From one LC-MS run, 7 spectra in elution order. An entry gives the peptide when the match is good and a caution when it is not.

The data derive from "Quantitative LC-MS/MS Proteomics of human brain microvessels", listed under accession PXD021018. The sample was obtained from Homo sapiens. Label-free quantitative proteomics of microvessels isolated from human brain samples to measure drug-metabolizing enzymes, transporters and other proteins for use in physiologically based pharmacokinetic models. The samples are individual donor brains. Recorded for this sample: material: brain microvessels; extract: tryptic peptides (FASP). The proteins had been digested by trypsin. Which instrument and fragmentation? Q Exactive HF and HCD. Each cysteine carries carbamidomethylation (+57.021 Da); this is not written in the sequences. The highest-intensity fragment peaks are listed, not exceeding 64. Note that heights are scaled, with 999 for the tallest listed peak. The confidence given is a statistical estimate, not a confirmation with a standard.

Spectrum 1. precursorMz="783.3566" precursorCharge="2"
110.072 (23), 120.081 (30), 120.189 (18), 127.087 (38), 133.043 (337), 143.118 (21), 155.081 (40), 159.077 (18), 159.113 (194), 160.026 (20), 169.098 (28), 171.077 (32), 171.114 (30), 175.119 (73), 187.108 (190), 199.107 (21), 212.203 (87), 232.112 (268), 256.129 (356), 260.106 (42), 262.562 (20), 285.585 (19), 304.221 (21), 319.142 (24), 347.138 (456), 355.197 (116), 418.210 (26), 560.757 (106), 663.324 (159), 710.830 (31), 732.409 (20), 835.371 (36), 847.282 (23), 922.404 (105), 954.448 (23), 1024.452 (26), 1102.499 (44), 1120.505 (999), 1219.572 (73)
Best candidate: SVCVPTSGDCGLGTR (99%)
Annotation: y11 at 1120.51, b3 at 347.14, imm. C(cam) at 133.04, internal-VC-CO at 232.11, a2 at 159.11, b2 at 187.11, y6 at 663.32, y11++ at 560.76, y9 at 922.40, y1 at 175.12, y12 at 1219.57, y11-H2O at 1102.50, internal-VC at 260.11, y8 at 835.37, internal-GL at 171.11, b2-H2O at 169.10, a3 at 319.14, internal-GL-CO at 143.12, internal-PT at 199.11, internal-GT at 159.08

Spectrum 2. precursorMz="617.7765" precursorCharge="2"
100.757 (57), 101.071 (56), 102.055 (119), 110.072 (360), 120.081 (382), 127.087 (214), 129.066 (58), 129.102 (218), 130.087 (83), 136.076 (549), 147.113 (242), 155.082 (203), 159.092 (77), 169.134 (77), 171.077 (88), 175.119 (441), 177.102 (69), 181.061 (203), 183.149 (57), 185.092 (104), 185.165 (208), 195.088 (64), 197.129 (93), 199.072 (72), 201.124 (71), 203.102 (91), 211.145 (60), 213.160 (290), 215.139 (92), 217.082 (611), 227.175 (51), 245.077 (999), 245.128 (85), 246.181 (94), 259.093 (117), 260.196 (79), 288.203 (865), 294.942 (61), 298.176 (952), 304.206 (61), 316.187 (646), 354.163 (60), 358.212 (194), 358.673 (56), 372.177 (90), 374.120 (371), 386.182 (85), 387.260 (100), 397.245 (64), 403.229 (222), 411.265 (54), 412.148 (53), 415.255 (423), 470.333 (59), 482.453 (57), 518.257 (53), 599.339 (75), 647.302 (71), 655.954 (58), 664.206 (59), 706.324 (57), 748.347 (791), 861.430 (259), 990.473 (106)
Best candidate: DEEITEDDLR (99%)
Annotation: b2 at 245.08, y2 at 288.20, y6 at 748.35, a2 at 217.08, y1 at 175.12, b3 at 374.12, y7 at 861.43, y3 at 403.23, imm. E at 102.06, y8 at 990.47, internal-EEI at 372.18, y5 at 647.30, internal-EEI-H2O at 354.16, y4 at 518.26

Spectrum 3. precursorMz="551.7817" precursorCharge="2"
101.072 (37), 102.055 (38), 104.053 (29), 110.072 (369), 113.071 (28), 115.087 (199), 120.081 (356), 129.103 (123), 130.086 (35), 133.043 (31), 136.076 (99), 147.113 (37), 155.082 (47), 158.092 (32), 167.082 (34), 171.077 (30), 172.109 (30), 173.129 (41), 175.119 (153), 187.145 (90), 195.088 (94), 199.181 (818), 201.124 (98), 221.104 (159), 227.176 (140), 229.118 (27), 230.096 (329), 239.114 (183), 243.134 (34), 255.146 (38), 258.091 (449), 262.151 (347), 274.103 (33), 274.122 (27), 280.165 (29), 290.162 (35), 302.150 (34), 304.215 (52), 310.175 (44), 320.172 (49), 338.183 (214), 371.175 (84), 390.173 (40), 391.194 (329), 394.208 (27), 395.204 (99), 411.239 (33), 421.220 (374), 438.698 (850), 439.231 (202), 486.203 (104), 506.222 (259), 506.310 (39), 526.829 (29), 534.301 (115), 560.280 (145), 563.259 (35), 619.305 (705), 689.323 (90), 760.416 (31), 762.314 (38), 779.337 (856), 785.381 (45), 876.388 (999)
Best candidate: LLPCLDESR (99%)
Annotation: y7 at 876.39, y6 at 779.34, y7++ at 438.70, a2 at 199.18, y5 at 619.31, internal-PC at 258.09, y2 at 262.15, y3 at 391.19, internal-PC-CO at 230.10, y4 at 506.22, y1 at 175.12, b2 at 227.18, internal-PCLD at 486.20, internal-LD-CO at 201.12, internal-LPC at 371.18, y6++ at 390.17, y6-NH3 at 762.31, imm. E at 102.06, y1-NH3 at 158.09, imm. C(cam) at 133.04, internal-CL at 274.12, internal-LD at 229.12

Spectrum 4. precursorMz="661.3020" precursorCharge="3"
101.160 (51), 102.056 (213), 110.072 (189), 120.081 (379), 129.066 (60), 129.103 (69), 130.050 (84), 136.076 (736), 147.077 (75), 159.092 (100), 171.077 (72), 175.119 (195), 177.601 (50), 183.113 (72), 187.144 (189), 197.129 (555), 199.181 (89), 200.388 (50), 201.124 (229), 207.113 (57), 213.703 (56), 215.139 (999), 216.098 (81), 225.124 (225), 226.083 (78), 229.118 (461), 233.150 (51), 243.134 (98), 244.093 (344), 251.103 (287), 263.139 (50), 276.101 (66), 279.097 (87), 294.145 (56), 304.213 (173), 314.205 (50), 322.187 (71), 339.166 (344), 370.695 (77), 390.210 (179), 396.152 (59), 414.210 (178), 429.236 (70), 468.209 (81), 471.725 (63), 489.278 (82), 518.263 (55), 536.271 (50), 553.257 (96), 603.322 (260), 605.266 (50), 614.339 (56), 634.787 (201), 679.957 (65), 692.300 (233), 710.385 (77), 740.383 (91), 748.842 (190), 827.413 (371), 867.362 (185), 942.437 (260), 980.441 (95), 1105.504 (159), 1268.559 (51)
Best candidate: ELNELDYYDSHNVNTR (99%)
Annotation: a2 at 215.14, imm. Y at 136.08, internal-LD at 229.12, y7 at 827.41, internal-NE at 244.09, b3-H2O at 339.17, internal-DY-CO at 251.10, y5 at 603.32, y8 at 942.44, y11++ at 692.30, internal-LD-CO at 201.12, b2-H2O at 225.12, a1 at 102.06, y10++ at 634.79, y1 at 175.12, y12++ at 748.84, imm. H at 110.07, y3 at 390.21, y7++ at 414.21, y9 at 1105.50, b2 at 243.13, y9++ at 553.26, y6 at 740.38, internal-DY at 279.10, y4 at 489.28, internal-NT at 216.10, b4-H2O at 468.21, internal-NE-H2O at 226.08, y6++ at 370.70, y8++ at 471.73, y10 at 1268.56

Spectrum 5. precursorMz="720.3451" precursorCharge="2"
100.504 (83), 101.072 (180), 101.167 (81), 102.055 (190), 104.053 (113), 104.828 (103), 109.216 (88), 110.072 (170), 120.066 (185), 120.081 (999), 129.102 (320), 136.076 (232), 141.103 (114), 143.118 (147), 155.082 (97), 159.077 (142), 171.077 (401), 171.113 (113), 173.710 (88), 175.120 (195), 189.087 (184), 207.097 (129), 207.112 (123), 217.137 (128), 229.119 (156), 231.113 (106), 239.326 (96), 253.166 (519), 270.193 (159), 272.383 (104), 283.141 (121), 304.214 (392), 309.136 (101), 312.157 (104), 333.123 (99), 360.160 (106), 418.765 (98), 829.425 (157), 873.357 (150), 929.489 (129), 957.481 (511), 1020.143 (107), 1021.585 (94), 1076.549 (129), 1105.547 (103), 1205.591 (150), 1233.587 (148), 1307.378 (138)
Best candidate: IRPGEFEQFEST (80%)
Annotation: imm. F at 120.08, b2-NH3 at 253.17, b8 at 957.48, y1-H2O at 102.06, y1 at 120.07, y2-H2O at 189.09, imm. Q at 101.07, b2 at 270.19, b7 at 829.43, a10 at 1205.59, b10 at 1233.59, y2 at 207.10, a8 at 929.49

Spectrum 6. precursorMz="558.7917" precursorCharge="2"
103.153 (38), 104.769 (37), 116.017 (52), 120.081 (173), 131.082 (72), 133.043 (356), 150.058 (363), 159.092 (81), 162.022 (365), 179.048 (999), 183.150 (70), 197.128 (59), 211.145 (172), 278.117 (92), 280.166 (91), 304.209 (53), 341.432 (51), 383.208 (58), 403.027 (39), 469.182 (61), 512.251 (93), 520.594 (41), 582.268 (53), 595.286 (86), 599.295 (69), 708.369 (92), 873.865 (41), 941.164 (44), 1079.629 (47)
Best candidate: LPVWETIVC (70%)
Annotation: y1 at 179.05, imm. C(cam) at 133.04, b2 at 211.15, internal-PVWE at 512.25, b6-H2O at 708.37, y2 at 278.12, imm. W at 159.09, a2 at 183.15, internal-PVW at 383.21

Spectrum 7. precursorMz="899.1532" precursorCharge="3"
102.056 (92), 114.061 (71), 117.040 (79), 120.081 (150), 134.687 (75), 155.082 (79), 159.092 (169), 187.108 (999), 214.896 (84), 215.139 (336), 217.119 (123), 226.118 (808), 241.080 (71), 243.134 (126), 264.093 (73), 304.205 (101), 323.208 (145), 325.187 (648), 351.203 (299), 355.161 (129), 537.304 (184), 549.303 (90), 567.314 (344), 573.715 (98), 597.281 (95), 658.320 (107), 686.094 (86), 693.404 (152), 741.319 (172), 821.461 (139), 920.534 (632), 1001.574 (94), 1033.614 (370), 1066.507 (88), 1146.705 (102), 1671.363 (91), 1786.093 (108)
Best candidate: LEPQVPEQWAELELIVQRPGPVPA (90%)
Annotation: y2 at 187.11, internal-PQ at 226.12, internal-PQV at 325.19, y9 at 920.53, y10 at 1033.61, b5 at 567.31, a2 at 215.14, internal-PGPV at 351.20, y6 at 537.30, internal-PEQWAE at 741.32, imm. W at 159.09, y7 at 693.40, y8 at 821.46, internal-EPQ at 355.16, b2 at 243.13, y11 at 1146.71, imm. E at 102.06, b5-H2O at 549.30, internal-PG at 155.08